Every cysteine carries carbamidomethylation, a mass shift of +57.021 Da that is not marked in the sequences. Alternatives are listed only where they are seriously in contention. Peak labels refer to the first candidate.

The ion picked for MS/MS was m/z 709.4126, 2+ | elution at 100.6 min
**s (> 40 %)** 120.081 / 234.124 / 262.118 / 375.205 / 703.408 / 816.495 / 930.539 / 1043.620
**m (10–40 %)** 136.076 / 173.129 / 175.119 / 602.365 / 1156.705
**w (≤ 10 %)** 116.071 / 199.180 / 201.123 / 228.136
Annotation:
y8	930.54
y9	1043.62
a2	234.12
y6	703.41
b2	262.12
b3	375.21
y7	816.50
imm. F	120.08
y10	1156.71
y5	602.37
y1	175.12
internal LN	228.14
Top hit: NFLLNLTSVIQR
Confidence: high
Modifications: none; Formula: C64H108N18O18; Theoretical neutral mass: 1416.8089 Da; Precursor error: +1.2 ppm; Matched intensity: 92%; Backbone bonds with an ion: 7 of 11; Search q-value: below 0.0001; Protein: HECT-type E3 ubiquitin transferase (A0A3Q7G962); Position in protein: 1640-1651; Species: Solanum lycopersicum; Observed mass: 1416.811 Da; Order taken from the database: N1-F2, S8-Q11

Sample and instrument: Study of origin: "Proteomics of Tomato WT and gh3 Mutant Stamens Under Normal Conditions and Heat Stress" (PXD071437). The material is from Solanum lycopersicum. Sample details: strain: Micro-Tom; material: stamens from 10 mm floral buds. The digest was prepared with trypsin. Run on Q Exactive.